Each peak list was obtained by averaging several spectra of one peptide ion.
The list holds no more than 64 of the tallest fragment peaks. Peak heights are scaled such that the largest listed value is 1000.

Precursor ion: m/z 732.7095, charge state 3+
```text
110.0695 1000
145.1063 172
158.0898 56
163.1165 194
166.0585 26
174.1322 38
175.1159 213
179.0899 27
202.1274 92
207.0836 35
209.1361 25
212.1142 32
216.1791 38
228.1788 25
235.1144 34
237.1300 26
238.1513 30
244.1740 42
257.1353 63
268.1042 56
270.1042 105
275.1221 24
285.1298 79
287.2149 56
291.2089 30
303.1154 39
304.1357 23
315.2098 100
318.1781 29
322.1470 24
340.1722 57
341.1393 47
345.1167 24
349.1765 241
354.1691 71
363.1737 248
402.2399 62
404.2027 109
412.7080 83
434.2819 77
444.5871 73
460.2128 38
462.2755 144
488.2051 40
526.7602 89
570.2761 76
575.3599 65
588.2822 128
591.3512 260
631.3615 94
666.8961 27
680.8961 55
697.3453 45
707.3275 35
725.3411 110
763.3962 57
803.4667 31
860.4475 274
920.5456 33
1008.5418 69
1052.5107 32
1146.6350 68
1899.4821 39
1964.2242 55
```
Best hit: (itraq4)-VC(cam)PSHVLDFHPGDAFVVR
Probability correct: 99%
Could also be: none close
Modified residues: an iTRAQ 4-plex tag on the N-terminus and carbamidomethylation on C2
Elemental formula: C97[13C]3H150N27[15N]O26S
Theoretical neutral mass: 2195.1068 Da
Share of listed intensity explained: 64%
Cleavages seen: 10 of 17
Source protein: Beta carbonic anhydrase 2, chloroplastic (BCA2, P42737)
Protein's organism: Arabidopsis thaliana
Labelled peaks: H immonium = 110.07, tag ion = 145.11, y1-NH3 = 158.09, y1 = 175.12, int(HV-CO) = 209.14, a1 = 216.18, int(HP) = 235.11, int(HV) = 237.13, b1 = 244.17, int(FH-CO) = 257.14, int(PGD) = 270.10, int(FH) = 285.13, int(PSH-H2O) = 304.14, int(AFV) = 318.18, int(PSH) = 322.15, int(PGDA) = 341.14, int(C(cam)PS) = 345.12, b5-H2O++ = 354.17, b5++ = 363.17, b2 = 404.20, b6++ = 412.71, int(PGDAF) = 488.21, b8++ = 526.76, b4-H2O = 570.28, b4 = 588.28, y5 = 591.35, a5 = 697.35, b5-H2O = 707.33, b5 = 725.34, y7 = 763.40, y8 = 860.45, b8 = 1052.51

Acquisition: Organism: Arabidopsis thaliana. MS2 fragmentation method: HCD.